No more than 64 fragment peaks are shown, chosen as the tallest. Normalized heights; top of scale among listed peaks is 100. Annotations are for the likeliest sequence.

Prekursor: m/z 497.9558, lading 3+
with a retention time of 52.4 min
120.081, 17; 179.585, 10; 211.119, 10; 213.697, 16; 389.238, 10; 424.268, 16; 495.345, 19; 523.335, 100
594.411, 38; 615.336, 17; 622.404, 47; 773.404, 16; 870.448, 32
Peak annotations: 211.12 -> b2-NH3, 389.24 -> y3, 424.27 -> b4, 523.34 -> b5, 594.41 -> a6, 615.34 -> y5, 622.40 -> b6, 773.40 -> y7, 870.45 -> y8
Best match: ARPVVVPSAPELEK
Est. probability: 90%
PTMs: none; Theoretical neutral mass: 1490.8457 Da; Precursor error: -0.1 ppm; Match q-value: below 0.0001; Order not fixed by the main ion series: A1-V4, S8-A9, P10-E11, L12-K14

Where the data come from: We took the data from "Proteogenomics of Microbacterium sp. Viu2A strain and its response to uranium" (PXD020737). Source organism: Microbacterium sp. Sample details: strain: Viu2A. For digestion, trypsin was used. What were the spectra measured on? Q Exactive HF.